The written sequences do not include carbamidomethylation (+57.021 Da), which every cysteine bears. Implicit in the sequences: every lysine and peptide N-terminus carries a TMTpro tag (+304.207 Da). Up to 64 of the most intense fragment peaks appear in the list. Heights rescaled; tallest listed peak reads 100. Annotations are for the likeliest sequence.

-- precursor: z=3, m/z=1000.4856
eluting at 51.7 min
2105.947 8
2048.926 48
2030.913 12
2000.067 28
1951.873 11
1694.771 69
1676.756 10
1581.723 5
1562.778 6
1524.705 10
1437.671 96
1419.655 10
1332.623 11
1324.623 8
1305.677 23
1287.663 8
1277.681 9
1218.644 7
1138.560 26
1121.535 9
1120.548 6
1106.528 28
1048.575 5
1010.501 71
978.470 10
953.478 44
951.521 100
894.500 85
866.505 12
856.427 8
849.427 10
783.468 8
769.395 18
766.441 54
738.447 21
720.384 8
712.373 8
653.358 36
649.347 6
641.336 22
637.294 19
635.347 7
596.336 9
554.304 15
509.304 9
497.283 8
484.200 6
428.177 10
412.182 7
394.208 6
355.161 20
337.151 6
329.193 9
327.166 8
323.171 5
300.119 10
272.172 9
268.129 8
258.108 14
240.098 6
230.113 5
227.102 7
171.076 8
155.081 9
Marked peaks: 155.081: int. GP; 171.076: int. P[+15.9949]G; 230.113: int. EQ-CO; 240.098: int. EQ-H2O; 258.108: int. EQ; 268.129: int. GPP[+15.9949]; 272.172: y2; 300.119: int. P[+15.9949]GE; 323.171: int. PAGP; 329.193: y3; 355.161: int. PP[+15.9949]GS; 412.182: int. EQGP; 428.177: int. P[+15.9949]GEQ; 497.283: y5; 509.304: b2; 554.304: y6; 596.336: b3; 635.347: b4-H2O; 641.336: y7; 653.358: b4; 712.373: y8; 738.447: a5; 766.441: b5; 769.395: y9; 856.427: y10; 866.505: a6; 894.500: b6; 951.521: b7; 953.478: y11; 1010.501: y12; 1048.575: b8; 1120.548: y13-H2O; 1121.535: y13-NH3; 1138.560: y13; 1218.644: b10; 1277.681: a11; 1287.663: b11-H2O; 1305.677: b11; 1324.623: y15; 1419.655: y16-H2O; 1437.671: y16; 1524.705: y17; 1562.778: b14; 1581.723: y18; 1676.756: y19-H2O; 1694.771: y19; 1951.873: y22; 2030.913: y23-H2O; 2048.926: y23; 2105.947: y24
Candidates, best first:
#1 GFSGLQGPP[+15.9949]GSP[+15.9949]GSP[+15.9949]GEQGPSGASGPAGPR | 75%
Observed mass: 2998.435 Da

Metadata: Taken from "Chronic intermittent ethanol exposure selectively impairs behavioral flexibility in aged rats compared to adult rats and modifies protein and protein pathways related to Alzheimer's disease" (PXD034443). Organism: Rattus norvegicus. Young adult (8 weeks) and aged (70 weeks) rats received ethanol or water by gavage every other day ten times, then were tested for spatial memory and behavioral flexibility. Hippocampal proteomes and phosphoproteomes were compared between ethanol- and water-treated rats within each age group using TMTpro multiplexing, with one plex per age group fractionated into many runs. Experimental condition: material: hippocampus; time: aged (70 weeks old at start); tmt mix: ethanol gavage and water gavage rats; fraction: 1. The sample was digested using trypsin. The data come from Q Exactive HF.